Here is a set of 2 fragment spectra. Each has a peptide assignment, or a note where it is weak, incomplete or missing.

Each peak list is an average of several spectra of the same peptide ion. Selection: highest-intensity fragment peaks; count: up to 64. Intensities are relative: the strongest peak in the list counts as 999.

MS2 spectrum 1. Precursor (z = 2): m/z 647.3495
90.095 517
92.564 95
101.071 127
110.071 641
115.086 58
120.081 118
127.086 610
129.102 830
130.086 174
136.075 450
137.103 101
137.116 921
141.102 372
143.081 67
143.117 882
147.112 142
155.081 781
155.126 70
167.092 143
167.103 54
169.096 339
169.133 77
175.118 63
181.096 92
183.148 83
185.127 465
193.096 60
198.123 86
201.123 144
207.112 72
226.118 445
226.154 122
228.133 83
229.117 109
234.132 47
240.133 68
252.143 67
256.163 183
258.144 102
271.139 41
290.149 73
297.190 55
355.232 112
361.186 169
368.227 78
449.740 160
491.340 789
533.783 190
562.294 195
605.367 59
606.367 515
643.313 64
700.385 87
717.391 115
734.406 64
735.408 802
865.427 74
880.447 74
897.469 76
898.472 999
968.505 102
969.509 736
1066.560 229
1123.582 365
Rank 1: GIGPAYEDK(+8)VAR(+10) (firm)
Molecular formula: C44[13C]12H90N10[15N]6O18
Calculated monoisotopic mass: 1292.6844 Da
Protein: Adenylosuccinate synthetase (purA, P0A7D4)
Species: Escherichia coli
Ions assigned: {"127.09": "internal GP-CO", "136.08": "imm. Y", "141.10": "internal PA-CO", "143.12": "a2", "155.08": "internal GP", "169.10": "internal PA", "185.13": "y1", "226.12": "internal GPA", "228.13": "b3", "252.14": "internal DK(+8)", "256.16": "y2", "355.23": "y3", "449.74": "y7++", "491.34": "y4", "533.78": "y9++", "562.29": "y10++", "606.37": "y5", "735.41": "y6", "898.47": "y7", "969.51": "y8", "1066.56": "y9", "1123.58": "y10"}

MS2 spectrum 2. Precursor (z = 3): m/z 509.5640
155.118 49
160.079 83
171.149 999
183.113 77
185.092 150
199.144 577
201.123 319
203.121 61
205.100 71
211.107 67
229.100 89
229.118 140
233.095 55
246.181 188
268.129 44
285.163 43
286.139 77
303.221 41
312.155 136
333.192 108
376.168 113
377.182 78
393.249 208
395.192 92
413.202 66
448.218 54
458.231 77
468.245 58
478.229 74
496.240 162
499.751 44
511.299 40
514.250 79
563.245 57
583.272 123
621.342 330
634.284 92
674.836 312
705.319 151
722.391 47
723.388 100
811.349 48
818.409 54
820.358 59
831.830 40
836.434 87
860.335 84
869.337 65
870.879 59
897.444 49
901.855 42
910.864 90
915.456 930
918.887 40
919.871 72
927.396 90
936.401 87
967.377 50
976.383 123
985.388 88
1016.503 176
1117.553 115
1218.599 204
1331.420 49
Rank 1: EVTTT(ph)PLAADDWK (fair) / EVT(ph)TTPLAADDWK (speculative)
These differ only in where the modification sits.
Protein: Adenylosuccinate synthetase (purA, P0A7D4)
Species: Escherichia coli
Ions assigned (first sequence): {"201.12": "a2", "211.11": "b2-H2O", "229.12": "b2", "312.16": "b3-H2O", "333.19": "y2", "413.20": "b4-H2O", "448.22": "y3", "458.23": "y8++", "468.25": "internal PLAAD", "499.75": "y9-H3PO4++", "514.25": "b5-H3PO4", "563.25": "y4", "583.27": "internal PLAADD", "634.28": "y5", "705.32": "y6", "818.41": "y7", "897.44": "y8-H2O", "915.46": "y8"}

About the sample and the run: Taxonomy: Escherichia coli. Precursors were fragmented using HCD.